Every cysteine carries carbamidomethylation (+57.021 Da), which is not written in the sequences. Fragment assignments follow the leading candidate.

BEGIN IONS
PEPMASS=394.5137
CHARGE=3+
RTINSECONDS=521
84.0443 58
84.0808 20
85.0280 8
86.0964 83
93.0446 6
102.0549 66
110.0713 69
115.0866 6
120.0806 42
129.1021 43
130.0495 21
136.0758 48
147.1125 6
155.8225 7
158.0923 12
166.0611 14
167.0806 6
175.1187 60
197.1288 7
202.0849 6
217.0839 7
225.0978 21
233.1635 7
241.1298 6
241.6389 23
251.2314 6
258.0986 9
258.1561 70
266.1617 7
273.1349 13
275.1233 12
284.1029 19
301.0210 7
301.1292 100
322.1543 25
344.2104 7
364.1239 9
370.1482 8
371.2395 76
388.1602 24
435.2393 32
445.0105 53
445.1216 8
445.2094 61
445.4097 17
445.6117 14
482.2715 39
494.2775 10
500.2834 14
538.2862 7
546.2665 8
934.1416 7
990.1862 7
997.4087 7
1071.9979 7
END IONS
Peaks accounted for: 175.12 (y_1) | 322.15 (y_2) | 435.24 (y_3) | 301.13 (b_2) | 388.16 (b_3) | 158.09 (y_1-NH3) | 258.16 (y_2-CH4SO) | 371.24 (y_3-CH4SO) | 500.28 (y_4-CH4SO) | 546.27 (y_4-H2O) | 370.15 (b_3-H2O) | 273.13 (a_2) | 84.04 (immonium E-H2O) | 86.10 (immonium L/I) | 102.05 (immonium E) | 110.07 (immonium H) | 136.08 (immonium Y)
Best hit: YHSETELM(ox)R
Probability: 0.98
Mods: oxidation on M8; Elemental formula: C49H76N14O18S; Calculated mass: 1180.5183 Da; Precursor mass error: +0.8 ppm; Matched intensity: 57%

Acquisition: The peptides come from proteins digested with trypsin. The peptide ions were fragmented by HCD; the mass spectrometer was Q Exactive.